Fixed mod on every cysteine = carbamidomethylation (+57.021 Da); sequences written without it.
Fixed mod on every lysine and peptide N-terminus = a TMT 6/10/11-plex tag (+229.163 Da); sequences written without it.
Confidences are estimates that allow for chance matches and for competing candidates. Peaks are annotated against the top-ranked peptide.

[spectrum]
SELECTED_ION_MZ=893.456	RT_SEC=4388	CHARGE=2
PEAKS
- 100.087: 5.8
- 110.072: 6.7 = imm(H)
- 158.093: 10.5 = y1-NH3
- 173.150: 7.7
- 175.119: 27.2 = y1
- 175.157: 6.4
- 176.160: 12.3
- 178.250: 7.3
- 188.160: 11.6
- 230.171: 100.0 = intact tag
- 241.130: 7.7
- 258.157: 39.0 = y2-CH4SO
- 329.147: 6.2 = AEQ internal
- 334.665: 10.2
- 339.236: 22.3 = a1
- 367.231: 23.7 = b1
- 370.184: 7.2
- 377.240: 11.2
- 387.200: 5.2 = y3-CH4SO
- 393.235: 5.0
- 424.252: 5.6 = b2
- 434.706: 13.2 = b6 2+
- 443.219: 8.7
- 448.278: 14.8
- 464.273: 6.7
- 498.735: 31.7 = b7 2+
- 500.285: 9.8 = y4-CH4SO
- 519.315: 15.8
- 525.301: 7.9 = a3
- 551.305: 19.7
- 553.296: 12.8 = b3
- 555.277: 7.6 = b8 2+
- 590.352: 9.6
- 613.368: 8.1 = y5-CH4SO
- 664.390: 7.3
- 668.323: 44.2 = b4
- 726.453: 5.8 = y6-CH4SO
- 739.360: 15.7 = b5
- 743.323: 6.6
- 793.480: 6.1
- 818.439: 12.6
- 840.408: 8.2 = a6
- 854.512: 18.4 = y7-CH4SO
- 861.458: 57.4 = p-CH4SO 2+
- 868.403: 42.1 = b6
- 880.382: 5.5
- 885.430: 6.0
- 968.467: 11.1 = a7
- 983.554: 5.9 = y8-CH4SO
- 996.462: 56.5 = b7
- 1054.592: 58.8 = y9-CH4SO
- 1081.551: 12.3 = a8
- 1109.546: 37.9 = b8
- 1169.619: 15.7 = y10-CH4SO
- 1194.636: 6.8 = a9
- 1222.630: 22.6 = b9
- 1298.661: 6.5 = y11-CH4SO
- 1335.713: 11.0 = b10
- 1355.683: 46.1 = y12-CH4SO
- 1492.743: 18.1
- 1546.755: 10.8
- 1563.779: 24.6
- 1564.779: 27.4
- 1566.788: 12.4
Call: HGEDAEQLILEM(ox)R
Conf.: 99%
Modified residues: oxidation on M12; Molecular formula: C72[13C]4H125N20[15N]O26S; Explained intensity: 73%; Bond coverage: 11 of 12; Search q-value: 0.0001; Protein: Serine--tRNA ligase (serS, B8FXX3); Position in protein: 64-76

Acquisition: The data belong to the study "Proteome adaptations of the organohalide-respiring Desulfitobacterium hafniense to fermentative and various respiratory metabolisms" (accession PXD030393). Sample origin: Desulfitobacterium hafniense DCB-2. Experimental condition: strain: DCB-2; material: cells; extract: OFF-Gel peptide fraction; fraction: 01. The peptides result from digestion with trypsin. Instrument and fragmentation method: Orbitrap Fusion Lumos, HCD.